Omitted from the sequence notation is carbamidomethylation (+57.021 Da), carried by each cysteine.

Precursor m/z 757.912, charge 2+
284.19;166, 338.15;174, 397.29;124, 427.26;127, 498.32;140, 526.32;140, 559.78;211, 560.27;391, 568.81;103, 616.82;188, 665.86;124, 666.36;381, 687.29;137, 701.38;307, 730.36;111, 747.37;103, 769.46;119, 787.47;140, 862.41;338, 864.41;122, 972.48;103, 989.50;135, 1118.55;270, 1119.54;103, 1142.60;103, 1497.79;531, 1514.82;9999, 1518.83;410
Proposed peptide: IAVIEKDNEEAKR
How sure: highly likely
Monoisotopic mass: 1513.8100 Da
Bonds covered: 6 of 12
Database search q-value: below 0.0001
Taxon: Flavobacterium johnsoniae
Neutral mass: 1513.809 Da
Ions assigned:
284.19;166 [b3], 338.15;174 [n/a], 397.29;124 [b4], 427.26;127 [n/a], 498.32;140 [n/a], 526.32;140 [b5], 559.78;211 [y9^2+], 560.27;391 [n/a], 568.81;103 [n/a], 616.82;188 [n/a], 665.86;124 [y11^2+], 666.36;381 [n/a], 687.29;137 [n/a], 701.38;307 [y12^2+], 730.36;111 [n/a], 747.37;103 [n/a], 769.46;119 [b7], 787.47;140 [n/a], 862.41;338 [n/a], 864.41;122 [n/a], 972.48;103 [y8-17], 989.50;135 [y8], 1118.55;270 [y9], 1119.54;103 [n/a], 1142.60;103 [n/a], 1497.79;531 [n/a], 1514.82;9999 [precursor], 1518.83;410 [n/a]

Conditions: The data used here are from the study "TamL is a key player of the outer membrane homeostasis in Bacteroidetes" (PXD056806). The origin of the sample is Flavobacterium johnsoniae. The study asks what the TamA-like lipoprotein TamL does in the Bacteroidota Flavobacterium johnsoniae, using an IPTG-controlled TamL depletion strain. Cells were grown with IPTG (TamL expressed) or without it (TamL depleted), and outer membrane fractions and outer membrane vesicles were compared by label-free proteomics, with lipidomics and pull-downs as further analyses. Sample conditions: medium: CYE medium. The protease here was trypsin. Recorded on timsTOF Pro.